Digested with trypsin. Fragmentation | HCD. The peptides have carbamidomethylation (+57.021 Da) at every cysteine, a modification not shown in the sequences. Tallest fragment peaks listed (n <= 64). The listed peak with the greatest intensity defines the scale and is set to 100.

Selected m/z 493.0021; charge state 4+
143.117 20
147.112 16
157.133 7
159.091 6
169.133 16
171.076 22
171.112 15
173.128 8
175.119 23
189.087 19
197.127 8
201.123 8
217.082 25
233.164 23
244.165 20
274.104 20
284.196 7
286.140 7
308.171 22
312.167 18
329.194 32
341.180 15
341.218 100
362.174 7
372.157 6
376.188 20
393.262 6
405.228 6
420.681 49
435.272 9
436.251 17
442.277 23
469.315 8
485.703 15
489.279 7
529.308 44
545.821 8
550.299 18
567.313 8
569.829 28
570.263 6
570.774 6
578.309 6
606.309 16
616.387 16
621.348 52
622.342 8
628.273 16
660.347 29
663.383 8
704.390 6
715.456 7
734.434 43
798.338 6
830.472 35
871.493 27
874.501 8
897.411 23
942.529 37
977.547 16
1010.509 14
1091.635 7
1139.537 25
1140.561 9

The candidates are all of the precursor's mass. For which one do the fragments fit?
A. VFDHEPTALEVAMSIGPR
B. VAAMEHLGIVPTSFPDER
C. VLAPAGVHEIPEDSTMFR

It is A, VFDHEPTALEVAMSIGPR.

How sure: 99%
Fragment ions: y(1) at 175.119; y(3) at 329.194; y(4) at 442.277; y(5) at 529.308; y(6) at 660.347; b(3) at 362.174; b(5) at 628.273; b(8) at 897.411; b(9) at 1010.509; b(10) at 1139.537; y(3)-NH3 at 312.167